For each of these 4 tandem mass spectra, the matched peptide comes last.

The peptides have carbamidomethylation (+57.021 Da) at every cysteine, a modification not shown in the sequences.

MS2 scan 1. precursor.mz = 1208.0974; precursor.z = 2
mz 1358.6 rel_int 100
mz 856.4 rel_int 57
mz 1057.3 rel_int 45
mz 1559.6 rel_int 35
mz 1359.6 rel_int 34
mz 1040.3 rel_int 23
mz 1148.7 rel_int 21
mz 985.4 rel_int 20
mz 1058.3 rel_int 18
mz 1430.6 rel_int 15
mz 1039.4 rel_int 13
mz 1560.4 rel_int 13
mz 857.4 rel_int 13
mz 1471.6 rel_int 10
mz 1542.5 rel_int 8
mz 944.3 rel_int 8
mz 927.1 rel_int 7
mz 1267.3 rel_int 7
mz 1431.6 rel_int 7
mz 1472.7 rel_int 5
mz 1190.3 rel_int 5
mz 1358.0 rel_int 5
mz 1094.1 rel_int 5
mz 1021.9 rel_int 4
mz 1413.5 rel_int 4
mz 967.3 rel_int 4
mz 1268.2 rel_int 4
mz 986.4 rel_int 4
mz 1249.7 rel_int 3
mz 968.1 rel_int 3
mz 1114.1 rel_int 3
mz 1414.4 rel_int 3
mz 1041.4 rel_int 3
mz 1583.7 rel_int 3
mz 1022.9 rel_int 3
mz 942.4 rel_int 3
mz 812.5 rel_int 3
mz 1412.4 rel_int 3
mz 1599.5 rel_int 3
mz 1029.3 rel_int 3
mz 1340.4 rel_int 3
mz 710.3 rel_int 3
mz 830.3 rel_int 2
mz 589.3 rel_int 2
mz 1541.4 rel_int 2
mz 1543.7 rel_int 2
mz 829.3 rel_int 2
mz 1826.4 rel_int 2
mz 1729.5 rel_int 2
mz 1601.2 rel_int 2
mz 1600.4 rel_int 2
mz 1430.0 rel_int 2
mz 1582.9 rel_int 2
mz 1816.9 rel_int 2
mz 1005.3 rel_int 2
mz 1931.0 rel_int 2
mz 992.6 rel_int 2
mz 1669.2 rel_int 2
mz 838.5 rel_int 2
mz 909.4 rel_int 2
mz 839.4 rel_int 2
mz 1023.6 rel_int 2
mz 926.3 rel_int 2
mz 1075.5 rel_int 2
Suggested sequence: IDAWNSEQLPIYEPGLDEVVK
Certainty: 90%
Also possible: nothing close
Mass error: -8.4 ppm
Bond coverage: 6 of 20
Labelled peaks:
mz 1358.6 rel_int 100 ann y12
mz 856.4 rel_int 57 ann y8
mz 1057.3 rel_int 45 ann b9
mz 1559.6 rel_int 35 ann b13
mz 1359.6 rel_int 34 ann y12 M+1
mz 1040.3 rel_int 23 ann b9-NH3
mz 1148.7 rel_int 21 ann ?
mz 985.4 rel_int 20 ann y9
mz 1058.3 rel_int 18 ann b9 M+1
mz 1430.6 rel_int 15 ann b12
mz 1039.4 rel_int 13 ann b9-H2O
mz 1560.4 rel_int 13 ann b13 M+1
mz 857.4 rel_int 13 ann y8 M+1
mz 1471.6 rel_int 10 ann y13
mz 1542.5 rel_int 8 ann b13-NH3
mz 944.3 rel_int 8 ann b8
mz 927.1 rel_int 7 ann b8-NH3
mz 1267.3 rel_int 7 ann ?
mz 1431.6 rel_int 7 ann b12 M+1
mz 1472.7 rel_int 5 ann y13 M+1
mz 1190.3 rel_int 5 ann ?
mz 1358.0 rel_int 5 ann ?
mz 1094.1 rel_int 5 ann y19 2+
mz 1021.9 rel_int 4 ann ?
mz 1413.5 rel_int 4 ann b12-NH3
mz 967.3 rel_int 4 ann y9-H2O
mz 1268.2 rel_int 4 ann ?
mz 986.4 rel_int 4 ann y9 M+1
mz 1249.7 rel_int 3 ann ?
mz 968.1 rel_int 3 ann ?
mz 1114.1 rel_int 3 ann ?
mz 1414.4 rel_int 3 ann b12-NH3 M+1
mz 1041.4 rel_int 3 ann b9-NH3 M+1
mz 1583.7 rel_int 3 ann ?
mz 1022.9 rel_int 3 ann ?
mz 942.4 rel_int 3 ann ?
mz 812.5 rel_int 3 ann ?
mz 1412.4 rel_int 3 ann b12-H2O
mz 1599.5 rel_int 3 ann ?
mz 1029.3 rel_int 3 ann a9
mz 1340.4 rel_int 3 ann ?
mz 710.3 rel_int 3 ann ?
mz 830.3 rel_int 2 ann ?
mz 589.3 rel_int 2 ann y5
mz 1541.4 rel_int 2 ann ?
mz 1543.7 rel_int 2 ann ?
mz 829.3 rel_int 2 ann ?
mz 1826.4 rel_int 2 ann ?
mz 1729.5 rel_int 2 ann ?
mz 1601.2 rel_int 2 ann ?
mz 1600.4 rel_int 2 ann ?
mz 1430.0 rel_int 2 ann ?
mz 1582.9 rel_int 2 ann ?
mz 1816.9 rel_int 2 ann ?
mz 1005.3 rel_int 2 ann ?
mz 1931.0 rel_int 2 ann ?
mz 992.6 rel_int 2 ann ?
mz 1669.2 rel_int 2 ann ?
mz 838.5 rel_int 2 ann ?
mz 909.4 rel_int 2 ann ?
mz 839.4 rel_int 2 ann ?
mz 1023.6 rel_int 2 ann ?
mz 926.3 rel_int 2 ann b8-H2O
mz 1075.5 rel_int 2 ann ?

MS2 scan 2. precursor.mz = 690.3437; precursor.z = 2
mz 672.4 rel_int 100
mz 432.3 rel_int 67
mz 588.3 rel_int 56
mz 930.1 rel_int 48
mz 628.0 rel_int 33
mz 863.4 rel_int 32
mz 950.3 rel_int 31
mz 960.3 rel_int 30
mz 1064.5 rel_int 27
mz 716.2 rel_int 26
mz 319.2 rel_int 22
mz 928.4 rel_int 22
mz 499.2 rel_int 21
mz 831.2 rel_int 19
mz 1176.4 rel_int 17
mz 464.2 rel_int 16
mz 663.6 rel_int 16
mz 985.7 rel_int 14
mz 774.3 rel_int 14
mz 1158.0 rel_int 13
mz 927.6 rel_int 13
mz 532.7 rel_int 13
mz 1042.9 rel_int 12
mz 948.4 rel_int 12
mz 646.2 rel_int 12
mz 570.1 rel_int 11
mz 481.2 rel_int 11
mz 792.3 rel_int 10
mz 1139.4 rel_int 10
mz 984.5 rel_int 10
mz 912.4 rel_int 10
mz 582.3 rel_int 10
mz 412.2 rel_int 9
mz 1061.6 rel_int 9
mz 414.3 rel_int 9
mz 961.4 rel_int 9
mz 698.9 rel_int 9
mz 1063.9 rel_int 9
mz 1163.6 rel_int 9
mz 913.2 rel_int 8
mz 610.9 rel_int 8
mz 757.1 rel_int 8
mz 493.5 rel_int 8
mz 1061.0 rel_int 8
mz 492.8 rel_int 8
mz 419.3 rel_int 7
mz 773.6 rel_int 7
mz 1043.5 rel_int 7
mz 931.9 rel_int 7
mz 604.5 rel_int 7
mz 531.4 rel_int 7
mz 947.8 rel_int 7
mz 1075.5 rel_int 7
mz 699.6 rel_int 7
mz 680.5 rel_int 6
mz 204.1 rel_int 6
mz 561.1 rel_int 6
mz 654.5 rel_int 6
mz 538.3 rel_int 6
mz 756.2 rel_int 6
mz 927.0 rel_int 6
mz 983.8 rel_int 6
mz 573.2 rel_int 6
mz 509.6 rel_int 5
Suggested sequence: ESVNSFQGVLDGK
Certainty: 99%
Also possible: nothing close
Mass error: -0.0 ppm
Bond coverage: 10 of 12
Labelled peaks:
mz 672.4 rel_int 100 ann ?
mz 432.3 rel_int 67 ann y4
mz 588.3 rel_int 56 ann y6
mz 930.1 rel_int 48 ann ?
mz 628.0 rel_int 33 ann ?
mz 863.4 rel_int 32 ann y8
mz 950.3 rel_int 31 ann y9
mz 960.3 rel_int 30 ann ?
mz 1064.5 rel_int 27 ann y10
mz 716.2 rel_int 26 ann y7
mz 319.2 rel_int 22 ann y3
mz 928.4 rel_int 22 ann ?
mz 499.2 rel_int 21 ann b5-H2O
mz 831.2 rel_int 19 ann ?
mz 1176.4 rel_int 17 ann b11
mz 464.2 rel_int 16 ann ?
mz 663.6 rel_int 16 ann ?
mz 985.7 rel_int 14 ann ?
mz 774.3 rel_int 14 ann b7-H2O
mz 1158.0 rel_int 13 ann ?
mz 927.6 rel_int 13 ann ?
mz 532.7 rel_int 13 ann y10 2+
mz 1042.9 rel_int 12 ann ?
mz 948.4 rel_int 12 ann b9
mz 646.2 rel_int 12 ann b6-H2O
mz 570.1 rel_int 11 ann ?
mz 481.2 rel_int 11 ann ?
mz 792.3 rel_int 10 ann b7
mz 1139.4 rel_int 10 ann ?
mz 984.5 rel_int 10 ann ?
mz 912.4 rel_int 10 ann ?
mz 582.3 rel_int 10 ann y11 2+
mz 412.2 rel_int 9 ann b4-H2O
mz 1061.6 rel_int 9 ann b10
mz 414.3 rel_int 9 ann y4-H2O
mz 961.4 rel_int 9 ann ?
mz 698.9 rel_int 9 ann ?
mz 1063.9 rel_int 9 ann ?
mz 1163.6 rel_int 9 ann y11
mz 913.2 rel_int 8 ann ?
mz 610.9 rel_int 8 ann ?
mz 757.1 rel_int 8 ann ?
mz 493.5 rel_int 8 ann ?
mz 1061.0 rel_int 8 ann ?
mz 492.8 rel_int 8 ann ?
mz 419.3 rel_int 7 ann ?
mz 773.6 rel_int 7 ann ?
mz 1043.5 rel_int 7 ann b10-H2O
mz 931.9 rel_int 7 ann ?
mz 604.5 rel_int 7 ann ?
mz 531.4 rel_int 7 ann y5
mz 947.8 rel_int 7 ann ?
mz 1075.5 rel_int 7 ann ?
mz 699.6 rel_int 7 ann ?
mz 680.5 rel_int 6 ann ?
mz 204.1 rel_int 6 ann y2
mz 561.1 rel_int 6 ann ?
mz 654.5 rel_int 6 ann ?
mz 538.3 rel_int 6 ann ?
mz 756.2 rel_int 6 ann ?
mz 927.0 rel_int 6 ann ?
mz 983.8 rel_int 6 ann ?
mz 573.2 rel_int 6 ann ?
mz 509.6 rel_int 5 ann ?

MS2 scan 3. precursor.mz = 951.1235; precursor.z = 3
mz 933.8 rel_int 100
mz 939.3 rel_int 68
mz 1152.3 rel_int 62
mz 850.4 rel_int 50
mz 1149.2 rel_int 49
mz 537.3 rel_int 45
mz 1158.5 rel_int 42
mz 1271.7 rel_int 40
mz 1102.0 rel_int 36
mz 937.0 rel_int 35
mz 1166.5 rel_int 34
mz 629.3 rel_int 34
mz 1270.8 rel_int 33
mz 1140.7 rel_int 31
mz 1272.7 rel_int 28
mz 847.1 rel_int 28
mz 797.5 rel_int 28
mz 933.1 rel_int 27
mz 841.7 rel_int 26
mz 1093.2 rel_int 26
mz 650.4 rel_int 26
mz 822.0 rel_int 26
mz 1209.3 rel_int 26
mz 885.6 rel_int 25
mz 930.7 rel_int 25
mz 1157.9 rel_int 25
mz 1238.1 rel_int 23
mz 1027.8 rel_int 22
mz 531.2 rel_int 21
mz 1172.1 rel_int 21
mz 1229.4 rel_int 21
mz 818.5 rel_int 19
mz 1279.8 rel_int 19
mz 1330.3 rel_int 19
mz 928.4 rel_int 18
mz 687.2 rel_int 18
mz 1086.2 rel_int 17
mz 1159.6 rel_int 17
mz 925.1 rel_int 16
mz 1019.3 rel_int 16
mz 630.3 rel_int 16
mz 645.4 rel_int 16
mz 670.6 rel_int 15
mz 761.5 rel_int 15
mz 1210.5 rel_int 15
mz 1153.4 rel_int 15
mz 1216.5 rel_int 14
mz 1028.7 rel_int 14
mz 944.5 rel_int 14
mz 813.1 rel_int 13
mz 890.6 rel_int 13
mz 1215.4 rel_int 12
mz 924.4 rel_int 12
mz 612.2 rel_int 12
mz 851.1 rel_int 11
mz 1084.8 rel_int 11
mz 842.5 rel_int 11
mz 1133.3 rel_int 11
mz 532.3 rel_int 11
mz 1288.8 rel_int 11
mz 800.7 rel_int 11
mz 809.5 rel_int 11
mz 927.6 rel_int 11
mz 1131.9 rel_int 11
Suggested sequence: HTGPGVLSM[+15.9949]ANAGPNTNGSQFFICTTR
Certainty: 98%
Also possible: nothing close
Mass error: +10.8 ppm
Bond coverage: 13 of 26
Labelled peaks:
mz 933.8 rel_int 100 ann ?
mz 939.3 rel_int 68 ann ?
mz 1152.3 rel_int 62 ann y21 2+
mz 850.4 rel_int 50 ann y15 2+
mz 1149.2 rel_int 49 ann b23-H2O 2+
mz 537.3 rel_int 45 ann y4
mz 1158.5 rel_int 42 ann b23 2+
mz 1271.7 rel_int 40 ann ?
mz 1102.0 rel_int 36 ann b22 2+
mz 937.0 rel_int 35 ann ?
mz 1166.5 rel_int 34 ann ?
mz 629.3 rel_int 34 ann ?
mz 1270.8 rel_int 33 ann ?
mz 1140.7 rel_int 31 ann ?
mz 1272.7 rel_int 28 ann ?
mz 847.1 rel_int 28 ann b18 2+
mz 797.5 rel_int 28 ann y6
mz 933.1 rel_int 27 ann ?
mz 841.7 rel_int 26 ann ?
mz 1093.2 rel_int 26 ann ?
mz 650.4 rel_int 26 ann y5
mz 822.0 rel_int 26 ann y14 2+
mz 1209.3 rel_int 26 ann ?
mz 885.6 rel_int 25 ann ?
mz 930.7 rel_int 25 ann ?
mz 1157.9 rel_int 25 ann ?
mz 1238.1 rel_int 23 ann b24 2+
mz 1027.8 rel_int 22 ann ?
mz 531.2 rel_int 21 ann b6-H2O
mz 1172.1 rel_int 21 ann ?
mz 1229.4 rel_int 21 ann ?
mz 818.5 rel_int 19 ann b17 2+
mz 1279.8 rel_int 19 ann ?
mz 1330.3 rel_int 19 ann ?
mz 928.4 rel_int 18 ann ?
mz 687.2 rel_int 18 ann ?
mz 1086.2 rel_int 17 ann ?
mz 1159.6 rel_int 17 ann ?
mz 925.1 rel_int 16 ann ?
mz 1019.3 rel_int 16 ann ?
mz 630.3 rel_int 16 ann ?
mz 645.4 rel_int 16 ann ?
mz 670.6 rel_int 15 ann ?
mz 761.5 rel_int 15 ann b16 2+
mz 1210.5 rel_int 15 ann ?
mz 1153.4 rel_int 15 ann ?
mz 1216.5 rel_int 14 ann y10
mz 1028.7 rel_int 14 ann ?
mz 944.5 rel_int 14 ann y7
mz 813.1 rel_int 13 ann ?
mz 890.6 rel_int 13 ann b19 2+
mz 1215.4 rel_int 12 ann ?
mz 924.4 rel_int 12 ann ?
mz 612.2 rel_int 12 ann ?
mz 851.1 rel_int 11 ann ?
mz 1084.8 rel_int 11 ann ?
mz 842.5 rel_int 11 ann ?
mz 1133.3 rel_int 11 ann ?
mz 532.3 rel_int 11 ann ?
mz 1288.8 rel_int 11 ann b25 2+
mz 800.7 rel_int 11 ann ?
mz 809.5 rel_int 11 ann ?
mz 927.6 rel_int 11 ann ?
mz 1131.9 rel_int 11 ann ?

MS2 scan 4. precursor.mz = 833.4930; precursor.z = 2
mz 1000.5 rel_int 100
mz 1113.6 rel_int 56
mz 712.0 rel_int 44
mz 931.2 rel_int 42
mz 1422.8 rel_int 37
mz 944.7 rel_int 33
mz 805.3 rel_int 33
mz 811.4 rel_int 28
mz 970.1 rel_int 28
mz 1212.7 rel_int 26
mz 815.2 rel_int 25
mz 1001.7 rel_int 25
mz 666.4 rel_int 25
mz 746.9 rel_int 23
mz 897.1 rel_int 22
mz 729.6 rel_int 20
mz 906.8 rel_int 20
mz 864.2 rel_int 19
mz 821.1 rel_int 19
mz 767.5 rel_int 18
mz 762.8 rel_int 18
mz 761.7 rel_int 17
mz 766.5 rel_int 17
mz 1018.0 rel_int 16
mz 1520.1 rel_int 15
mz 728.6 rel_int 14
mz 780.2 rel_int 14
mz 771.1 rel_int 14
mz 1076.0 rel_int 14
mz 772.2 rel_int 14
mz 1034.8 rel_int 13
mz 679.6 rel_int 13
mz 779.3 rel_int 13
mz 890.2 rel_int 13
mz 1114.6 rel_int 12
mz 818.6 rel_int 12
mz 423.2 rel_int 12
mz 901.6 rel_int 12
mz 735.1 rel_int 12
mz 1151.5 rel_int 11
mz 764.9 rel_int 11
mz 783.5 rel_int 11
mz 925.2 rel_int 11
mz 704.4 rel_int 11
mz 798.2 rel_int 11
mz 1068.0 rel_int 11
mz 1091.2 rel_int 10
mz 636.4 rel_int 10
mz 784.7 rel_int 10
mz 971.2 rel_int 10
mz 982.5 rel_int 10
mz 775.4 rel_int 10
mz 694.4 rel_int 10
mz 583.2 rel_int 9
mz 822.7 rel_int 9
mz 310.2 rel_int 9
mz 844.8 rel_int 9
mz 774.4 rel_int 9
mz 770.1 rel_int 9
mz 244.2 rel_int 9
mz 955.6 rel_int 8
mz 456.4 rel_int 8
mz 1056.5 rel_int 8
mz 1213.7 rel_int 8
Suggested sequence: KDPIVLGVDVLEGIAK
Certainty: 90%
Also possible: nothing close
Mass error: +0.1 ppm
Bond coverage: 4 of 15
Labelled peaks:
mz 1000.5 rel_int 100 ann y10
mz 1113.6 rel_int 56 ann y11
mz 712.0 rel_int 44 ann y14 2+
mz 931.2 rel_int 42 ann ?
mz 1422.8 rel_int 37 ann y14
mz 944.7 rel_int 33 ann ?
mz 805.3 rel_int 33 ann ?
mz 811.4 rel_int 28 ann ?
mz 970.1 rel_int 28 ann ?
mz 1212.7 rel_int 26 ann y12
mz 815.2 rel_int 25 ann ?
mz 1001.7 rel_int 25 ann y10 M+1
mz 666.4 rel_int 25 ann b6
mz 746.9 rel_int 23 ann ?
mz 897.1 rel_int 22 ann ?
mz 729.6 rel_int 20 ann ?
mz 906.8 rel_int 20 ann ?
mz 864.2 rel_int 19 ann ?
mz 821.1 rel_int 19 ann ?
mz 767.5 rel_int 18 ann ?
mz 762.8 rel_int 18 ann ?
mz 761.7 rel_int 17 ann ?
mz 766.5 rel_int 17 ann ?
mz 1018.0 rel_int 16 ann ?
mz 1520.1 rel_int 15 ann ?
mz 728.6 rel_int 14 ann ?
mz 780.2 rel_int 14 ann ?
mz 771.1 rel_int 14 ann ?
mz 1076.0 rel_int 14 ann ?
mz 772.2 rel_int 14 ann ?
mz 1034.8 rel_int 13 ann ?
mz 679.6 rel_int 13 ann ?
mz 779.3 rel_int 13 ann ?
mz 890.2 rel_int 13 ann ?
mz 1114.6 rel_int 12 ann y11 M+1
mz 818.6 rel_int 12 ann ?
mz 423.2 rel_int 12 ann ?
mz 901.6 rel_int 12 ann ?
mz 735.1 rel_int 12 ann ?
mz 1151.5 rel_int 11 ann ?
mz 764.9 rel_int 11 ann ?
mz 783.5 rel_int 11 ann ?
mz 925.2 rel_int 11 ann ?
mz 704.4 rel_int 11 ann ?
mz 798.2 rel_int 11 ann ?
mz 1068.0 rel_int 11 ann ?
mz 1091.2 rel_int 10 ann ?
mz 636.4 rel_int 10 ann ?
mz 784.7 rel_int 10 ann ?
mz 971.2 rel_int 10 ann ?
mz 982.5 rel_int 10 ann ?
mz 775.4 rel_int 10 ann ?
mz 694.4 rel_int 10 ann ?
mz 583.2 rel_int 9 ann ?
mz 822.7 rel_int 9 ann ?
mz 310.2 rel_int 9 ann ?
mz 844.8 rel_int 9 ann ?
mz 774.4 rel_int 9 ann ?
mz 770.1 rel_int 9 ann ?
mz 244.2 rel_int 9 ann b2
mz 955.6 rel_int 8 ann ?
mz 456.4 rel_int 8 ann ?
mz 1056.5 rel_int 8 ann ?
mz 1213.7 rel_int 8 ann y12 M+1

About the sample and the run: The sample under study is from Oryza sativa. Cleavage enzyme: trypsin. The experiment used LTQ Orbitrap as its mass spectrometer. The fragment scans are low resolution (about ±0.5 m/z).